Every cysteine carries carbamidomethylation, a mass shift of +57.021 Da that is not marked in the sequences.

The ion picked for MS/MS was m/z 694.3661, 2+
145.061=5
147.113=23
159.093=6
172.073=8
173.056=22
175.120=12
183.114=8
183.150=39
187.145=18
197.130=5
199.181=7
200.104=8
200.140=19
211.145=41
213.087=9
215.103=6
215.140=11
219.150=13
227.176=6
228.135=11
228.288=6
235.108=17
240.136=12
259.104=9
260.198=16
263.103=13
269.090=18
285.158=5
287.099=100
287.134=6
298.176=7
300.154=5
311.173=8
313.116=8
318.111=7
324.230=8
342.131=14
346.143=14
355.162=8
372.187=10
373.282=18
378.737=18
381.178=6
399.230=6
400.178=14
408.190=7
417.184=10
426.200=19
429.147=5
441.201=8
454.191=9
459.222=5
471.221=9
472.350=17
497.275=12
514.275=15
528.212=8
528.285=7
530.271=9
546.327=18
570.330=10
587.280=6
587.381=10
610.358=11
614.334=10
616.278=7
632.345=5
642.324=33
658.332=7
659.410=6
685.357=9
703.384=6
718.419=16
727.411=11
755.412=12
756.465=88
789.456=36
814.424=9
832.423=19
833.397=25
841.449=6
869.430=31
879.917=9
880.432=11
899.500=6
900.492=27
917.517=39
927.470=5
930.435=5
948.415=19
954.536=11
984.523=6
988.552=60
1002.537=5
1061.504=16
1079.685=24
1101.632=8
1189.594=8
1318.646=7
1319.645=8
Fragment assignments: y1 +K at 147.113 | y2 +L at 260.198 | y3 +L at 373.282 | y4 +V at 472.350 | y5 +D at 587.381 | y6 +M at 718.419 | y7 +A at 789.456 | y8 +Q at 917.517 | y9 +A at 988.552 | y10 +L at 1101.632 | b2 +DG at 173.056 | b3 +N at 287.099 | b5 +LA at 471.221 | y8-H2O at 899.500 | y8-NH3 at 900.492 | b3-H2O at 269.090 | b5-NH3 at 454.191 | a2 at 145.061 | a3 at 259.104 | prec-H2O²⁺ at 685.357 | int(GNL) at 285.158 | int(AMD) at 318.111 | int(MDV) at 346.143 | int(AMDV) at 417.184
First choice: DGNLAQAMDVLLK - almost certain
Calculated monoisotopic mass: 1386.7177 Da | Precursor error: -0.0 ppm | Protein: Leucine-rich PPR motif-containing protein, mitochondrial (A0A8R2AKA1) | Organism: Bombyx mori | Neutral mass: 1386.718 Da

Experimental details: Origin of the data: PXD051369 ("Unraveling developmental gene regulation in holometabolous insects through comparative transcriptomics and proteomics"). Sample: Bombyx mori. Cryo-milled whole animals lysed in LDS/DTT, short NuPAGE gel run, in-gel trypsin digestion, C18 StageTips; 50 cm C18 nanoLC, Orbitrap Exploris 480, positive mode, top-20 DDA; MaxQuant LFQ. Digestion: trypsin. Data were collected with HCD fragmentation on Orbitrap Exploris 480.